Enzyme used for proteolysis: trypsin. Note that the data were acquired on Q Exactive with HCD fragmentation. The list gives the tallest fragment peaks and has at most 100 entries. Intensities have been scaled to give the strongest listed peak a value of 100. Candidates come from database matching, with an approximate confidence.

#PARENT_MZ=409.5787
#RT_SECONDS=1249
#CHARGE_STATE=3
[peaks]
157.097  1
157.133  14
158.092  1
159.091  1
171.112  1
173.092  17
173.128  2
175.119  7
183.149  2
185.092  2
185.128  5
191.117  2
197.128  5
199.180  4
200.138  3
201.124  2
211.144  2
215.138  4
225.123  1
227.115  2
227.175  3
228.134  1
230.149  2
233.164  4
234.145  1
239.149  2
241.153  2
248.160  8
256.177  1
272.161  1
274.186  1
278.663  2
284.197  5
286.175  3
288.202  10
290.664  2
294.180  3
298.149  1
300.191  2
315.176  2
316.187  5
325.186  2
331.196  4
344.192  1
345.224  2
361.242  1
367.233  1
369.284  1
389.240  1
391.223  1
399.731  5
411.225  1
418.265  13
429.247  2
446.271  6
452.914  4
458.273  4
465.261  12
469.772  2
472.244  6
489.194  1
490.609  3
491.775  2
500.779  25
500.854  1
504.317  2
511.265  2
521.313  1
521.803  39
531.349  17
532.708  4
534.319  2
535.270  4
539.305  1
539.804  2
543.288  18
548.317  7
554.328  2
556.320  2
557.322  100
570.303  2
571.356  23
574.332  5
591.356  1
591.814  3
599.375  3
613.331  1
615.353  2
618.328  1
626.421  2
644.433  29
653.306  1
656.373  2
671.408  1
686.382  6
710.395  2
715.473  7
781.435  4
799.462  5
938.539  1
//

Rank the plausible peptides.
LASRLN[Deamidated]VRPSI
Probability correct: 99%

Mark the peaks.
157.13 a2, 185.13 b2, 201.12 y2-H2O, 228.13 y4-NH3^2+, 272.16 b3, 315.18 internal ASR, 316.19 y3, 469.77 y8-NH3^2+, 521.80 y9^2+, 539.80 b10-NH3^2+, 548.32 b10^2+, 554.33 y5-NH3, 557.32 y10^2+, 571.36 y5, 656.37 b6, 686.38 y6, 799.46 y7, 938.54 y8-NH3